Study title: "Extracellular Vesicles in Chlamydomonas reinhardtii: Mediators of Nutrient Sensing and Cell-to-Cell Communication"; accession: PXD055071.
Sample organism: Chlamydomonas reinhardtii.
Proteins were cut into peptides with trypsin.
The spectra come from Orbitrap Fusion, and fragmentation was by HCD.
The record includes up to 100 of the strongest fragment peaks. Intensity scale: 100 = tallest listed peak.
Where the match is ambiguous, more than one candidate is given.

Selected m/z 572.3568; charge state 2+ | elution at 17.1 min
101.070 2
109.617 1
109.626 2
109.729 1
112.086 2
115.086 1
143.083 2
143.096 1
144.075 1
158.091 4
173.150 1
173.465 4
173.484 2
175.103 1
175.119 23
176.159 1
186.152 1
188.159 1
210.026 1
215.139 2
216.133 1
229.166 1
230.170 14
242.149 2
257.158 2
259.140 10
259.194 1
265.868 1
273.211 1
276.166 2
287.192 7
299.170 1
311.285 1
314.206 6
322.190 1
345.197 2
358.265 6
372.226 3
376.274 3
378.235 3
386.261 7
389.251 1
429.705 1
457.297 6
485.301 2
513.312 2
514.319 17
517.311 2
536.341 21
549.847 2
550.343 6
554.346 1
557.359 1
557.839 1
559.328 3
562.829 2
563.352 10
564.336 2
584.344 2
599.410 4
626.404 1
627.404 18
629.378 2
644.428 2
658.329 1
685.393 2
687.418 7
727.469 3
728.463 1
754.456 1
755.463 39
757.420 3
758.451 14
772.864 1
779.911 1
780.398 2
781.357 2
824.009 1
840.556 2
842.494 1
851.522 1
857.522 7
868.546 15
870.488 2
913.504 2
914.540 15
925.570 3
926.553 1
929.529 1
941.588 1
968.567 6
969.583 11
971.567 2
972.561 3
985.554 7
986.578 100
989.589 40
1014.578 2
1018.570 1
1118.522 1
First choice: (+229.16)-GVAGIQITR
Estimated confidence: 0.70
Neutral mass: 1142.699 Da
Peaks accounted for: 101.070 -> immonium Q, 112.086 -> immonium R-NH3, 158.091 -> y_1-NH3, 175.119 -> y_1, 230.170 -> intact tag, 242.149 -> int. AGI, 259.140 -> y_2-NH3, 259.194 -> a_1, 276.166 -> y_2, 287.192 -> b_1, 299.170 -> int. GIQ, 358.265 -> a_2, 372.226 -> y_3-NH3, 386.261 -> b_2, 389.251 -> y_3, 457.297 -> b_3, 514.319 -> b_4, 517.311 -> y_4, 563.352 -> prec-H2O^2, 599.410 -> a_5, 627.404 -> b_5, 687.418 -> y_6, 727.469 -> a_6, 755.463 -> b_6, 758.451 -> y_7, 840.556 -> a_7, 851.522 -> b_7-NH3, 857.522 -> y_8, 868.546 -> b_7